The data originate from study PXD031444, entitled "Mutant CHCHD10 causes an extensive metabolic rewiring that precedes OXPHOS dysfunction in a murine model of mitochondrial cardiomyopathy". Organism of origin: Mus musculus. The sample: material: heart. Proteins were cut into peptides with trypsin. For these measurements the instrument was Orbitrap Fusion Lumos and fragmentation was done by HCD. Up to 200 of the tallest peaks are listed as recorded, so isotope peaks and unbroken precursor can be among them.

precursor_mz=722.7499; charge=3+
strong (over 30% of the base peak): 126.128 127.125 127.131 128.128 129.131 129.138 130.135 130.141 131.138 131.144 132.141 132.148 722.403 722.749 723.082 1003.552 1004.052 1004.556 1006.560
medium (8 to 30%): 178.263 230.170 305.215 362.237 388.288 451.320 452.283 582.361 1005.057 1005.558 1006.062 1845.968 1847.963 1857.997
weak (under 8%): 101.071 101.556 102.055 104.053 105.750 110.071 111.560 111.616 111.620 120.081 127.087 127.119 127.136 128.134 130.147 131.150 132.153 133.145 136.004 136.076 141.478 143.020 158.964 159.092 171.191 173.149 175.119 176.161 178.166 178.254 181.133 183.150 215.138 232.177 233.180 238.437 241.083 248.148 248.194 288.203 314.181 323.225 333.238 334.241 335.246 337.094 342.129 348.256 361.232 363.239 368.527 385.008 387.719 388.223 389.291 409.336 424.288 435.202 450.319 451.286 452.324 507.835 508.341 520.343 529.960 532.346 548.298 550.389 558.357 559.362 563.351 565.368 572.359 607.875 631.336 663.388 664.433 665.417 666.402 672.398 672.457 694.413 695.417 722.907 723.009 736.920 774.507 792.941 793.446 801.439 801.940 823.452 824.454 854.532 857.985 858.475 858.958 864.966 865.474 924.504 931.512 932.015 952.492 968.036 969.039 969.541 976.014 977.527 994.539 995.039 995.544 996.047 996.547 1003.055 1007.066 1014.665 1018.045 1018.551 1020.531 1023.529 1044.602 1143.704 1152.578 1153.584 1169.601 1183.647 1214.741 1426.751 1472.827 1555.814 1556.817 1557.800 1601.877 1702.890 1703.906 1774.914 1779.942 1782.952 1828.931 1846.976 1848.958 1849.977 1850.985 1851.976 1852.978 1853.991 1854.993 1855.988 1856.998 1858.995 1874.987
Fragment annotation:
m/z 451.320: y1
m/z 582.361: y2
m/z 1014.665: y3
m/z 507.835: y3²⁺
m/z 1143.704: y4
m/z 572.359: y4²⁺
m/z 1214.741: y5
m/z 607.875: y5²⁺
m/z 672.398: y6²⁺
m/z 1472.827: y7
m/z 736.920: y7²⁺
m/z 1601.877: y8
m/z 801.439: y8²⁺
m/z 857.985: y9²⁺
m/z 452.283: b1
m/z 565.368: b2
m/z 694.413: b3
m/z 823.452: b4
m/z 952.492: b5
m/z 1023.529: b6
m/z 1152.578: b7
m/z 792.941: b8²⁺
m/z 563.351: y4-H2O²⁺
m/z 663.388: y6-H2O²⁺
m/z 424.288: a1
m/z 924.504: a5
m/z 995.544: a6
m/z 722.749: precursor³⁺
m/z 102.055: immonium E
m/z 104.053: immonium M
m/z 120.081: immonium F
m/z 305.215: whole tag
m/z 126.128: tag reporter
m/z 127.119: tag reporter
m/z 127.125: tag reporter
m/z 127.131: tag reporter
m/z 127.136: tag reporter
m/z 128.128: tag reporter
m/z 128.134: tag reporter
m/z 129.131: tag reporter
m/z 129.138: tag reporter
m/z 130.135: tag reporter
m/z 130.141: tag reporter
m/z 130.147: tag reporter
m/z 131.138: tag reporter
m/z 131.144: tag reporter
m/z 131.150: tag reporter
m/z 132.141: tag reporter
m/z 132.148: tag reporter
m/z 132.153: tag reporter
m/z 133.145: tag reporter
m/z 452.324: y1 M+1
m/z 508.341: y3²⁺ M+1
m/z 695.417: b3 M+1
m/z 723.082: precursor³⁺ M+1
m/z 793.446: b8²⁺ M+1
m/z 801.940: y8²⁺ M+1
m/z 824.454: b4 M+1
m/z 996.547: a6 M+1
m/z 1153.584: b7 M+1
Rank 1: [+304.2071]-FLEEEAEK[+304.2071]MK[+304.2071]
Conf.: 99%
Alternatives: n/a
PTMs: a TMTpro tag on the N-terminus, a TMTpro tag on K8 and a TMTpro tag on K10; Mass error: +2.5 ppm; Matched intensity: 64%; Bond coverage: 9 of 9; From protein: Plectin (Plec, Q9QXS1); Location: 2410-2419; Residues whose order the peaks leave open: none